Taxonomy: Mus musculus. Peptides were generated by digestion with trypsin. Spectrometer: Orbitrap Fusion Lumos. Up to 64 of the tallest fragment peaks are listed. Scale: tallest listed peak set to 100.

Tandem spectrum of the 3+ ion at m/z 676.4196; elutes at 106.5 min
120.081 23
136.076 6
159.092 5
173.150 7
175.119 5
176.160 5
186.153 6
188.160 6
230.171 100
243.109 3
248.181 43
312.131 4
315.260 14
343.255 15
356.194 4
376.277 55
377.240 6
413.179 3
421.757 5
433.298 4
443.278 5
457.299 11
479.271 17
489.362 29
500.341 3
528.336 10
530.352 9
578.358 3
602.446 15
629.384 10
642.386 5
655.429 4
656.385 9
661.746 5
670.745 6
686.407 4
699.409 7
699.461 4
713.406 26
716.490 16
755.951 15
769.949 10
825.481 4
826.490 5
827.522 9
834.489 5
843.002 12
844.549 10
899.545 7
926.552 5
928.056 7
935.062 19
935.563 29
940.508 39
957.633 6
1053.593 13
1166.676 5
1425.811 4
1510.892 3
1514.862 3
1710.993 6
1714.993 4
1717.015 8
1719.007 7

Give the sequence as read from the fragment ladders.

For the precursor at m/z 676.4196 in charge state 3+, the neutral mass is 2026.237 Da.

y ions in order from the C-terminus, measured from water plus a proton (19.018):
y1 376.277: +357.259 = K(+229.16)
y2 489.362: +113.085 = L/I
y3 602.446: +113.084 = L/I
y4 716.490: +114.044 = N
y5 844.549: +128.059 = Q
y6 957.633: +113.084 = L/I
From the last y ion to the intact peptide (MH+): 1069.61 = an unassigned stretch

b series, N-terminal residue first, counted from a proton (1.007):
b1 343.255: +342.248 = L/I with the terminal +229.16
b2 457.299: +114.044 = N
b3 528.336: +71.037 = A
b4 629.384: +101.048 = T
b5 686.407: +57.023 = G
b ion 1425.811: +739.404 = an unassigned stretch
Subtracting water and the last b ion from MH+: 583.42 = an unassigned stretch

Given the precursor mass, the b ion at 686.407 and the y ion at 957.633 break bonds that are 384.21 apart: an unassigned stretch

These steps get as far as (+229.16)-LNATG<384.21>LQNLLK(+229.16), leaving the gaps open. L is written for L/I.

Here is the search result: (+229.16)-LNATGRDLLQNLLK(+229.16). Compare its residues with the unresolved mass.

384.21 = RDL (calculated 384.212)
The peptide's calculated mass is 2026.230 Da.

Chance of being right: 0.99
Annotated peaks:
tag ion: 230.17
int. QN: 243.11
a1: 315.26
b1: 343.26
int. LQN: 356.19
y1: 376.28
b6(2+): 421.76
b2: 457.30
b7(2+): 479.27
y2: 489.36
a3: 500.34
b3: 528.34
y3: 602.45
b4: 629.38
b10(2+): 656.39
precursor-NH3(3+): 670.75
b5: 686.41
y4-NH3: 699.46
b11(2+): 713.41
y4: 716.49
b12(2+): 769.95
b6-NH3: 825.48
b13(2+): 826.49
y5-NH3: 827.52
y13-NH3(2+): 834.49
y13(2+): 843.00
y5: 844.55
b7-NH3: 940.51
y6: 957.63
b8-NH3: 1053.59
b9-NH3: 1166.68
b11: 1425.81